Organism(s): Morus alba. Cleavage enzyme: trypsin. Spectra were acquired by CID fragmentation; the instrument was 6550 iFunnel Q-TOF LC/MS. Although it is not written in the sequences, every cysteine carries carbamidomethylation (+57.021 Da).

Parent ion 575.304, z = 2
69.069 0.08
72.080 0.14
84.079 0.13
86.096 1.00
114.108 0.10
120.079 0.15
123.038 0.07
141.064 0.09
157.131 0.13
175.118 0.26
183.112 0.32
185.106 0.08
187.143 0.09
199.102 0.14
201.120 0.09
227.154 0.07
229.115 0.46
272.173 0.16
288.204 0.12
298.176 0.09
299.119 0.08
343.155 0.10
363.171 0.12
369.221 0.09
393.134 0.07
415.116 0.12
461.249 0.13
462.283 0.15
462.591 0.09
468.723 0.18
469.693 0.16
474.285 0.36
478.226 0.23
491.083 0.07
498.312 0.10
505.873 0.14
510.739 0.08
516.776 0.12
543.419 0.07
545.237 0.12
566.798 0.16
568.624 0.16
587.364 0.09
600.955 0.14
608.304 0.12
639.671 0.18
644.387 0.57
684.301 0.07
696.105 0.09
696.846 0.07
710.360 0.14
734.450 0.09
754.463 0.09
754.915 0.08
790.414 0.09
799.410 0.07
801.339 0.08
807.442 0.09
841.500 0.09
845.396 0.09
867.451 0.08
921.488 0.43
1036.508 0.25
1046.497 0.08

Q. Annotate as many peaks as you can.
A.
  86.096 L/I immonium
  644.387 y5
  229.115 b2
  921.488 y7
  474.285 y3
  175.118 y1
  1036.508 y8
  566.798 precursor-NH3++
  461.249 y7++
  545.237 b5-H2O
  288.204 y2
  343.155 b3
  807.442 y6
  201.120 a2
  790.414 y6-NH3
  845.396 b7-NH3
  587.364 y4

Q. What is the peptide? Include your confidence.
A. IDNYGIWLR - 0.99

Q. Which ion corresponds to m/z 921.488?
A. The ion observed at m/z 921.488 is y7. It represents the last 7 residues (NYGIWLR), charge 1+.

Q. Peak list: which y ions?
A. y1, y2, y3, y4, y5, y6, y7 and y8.